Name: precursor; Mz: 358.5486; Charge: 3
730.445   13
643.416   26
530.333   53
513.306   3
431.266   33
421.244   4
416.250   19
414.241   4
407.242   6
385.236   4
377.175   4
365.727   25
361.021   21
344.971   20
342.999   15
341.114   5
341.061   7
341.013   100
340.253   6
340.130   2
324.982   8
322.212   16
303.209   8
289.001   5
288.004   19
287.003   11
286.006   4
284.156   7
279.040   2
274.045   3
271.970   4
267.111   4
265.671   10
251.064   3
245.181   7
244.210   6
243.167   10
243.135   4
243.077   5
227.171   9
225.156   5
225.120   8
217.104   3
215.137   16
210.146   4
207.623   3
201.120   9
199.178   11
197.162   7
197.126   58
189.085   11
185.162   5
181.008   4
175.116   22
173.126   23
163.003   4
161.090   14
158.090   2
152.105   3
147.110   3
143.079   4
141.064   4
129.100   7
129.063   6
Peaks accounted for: 175.116 [y1], 303.209 [y2], 431.266 [y3], 530.333 [y4], 265.671 [y4++], 643.416 [y5], 322.212 [y5++], 730.445 [y6], 365.727 [y6++], 416.250 [y7++], 158.090 [y1-NH3], 414.241 [y3-NH3], 207.623 [y3-NH3++], 513.306 [y4-NH3], 407.242 [y7-H2O++], 225.120 [b2-H2O], 215.137 [a2]
Plausible peptides:
#1 ELTSLVQKR (confidence 99%)
Modifications: none | Theoretical neutral mass: 1072.6241 Da | Mass error: -0.1 ppm | Share of listed intensity explained: 35% | Observed mass: 1072.624 Da | Order not fixed by the main ion series: E1-L2

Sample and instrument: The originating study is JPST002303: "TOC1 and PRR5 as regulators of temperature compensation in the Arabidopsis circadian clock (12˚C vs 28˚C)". Biological source: Arabidopsis thaliana. Digest: trypsin. MS/MS on Orbitrap Exploris 480, fragmentation by HCD.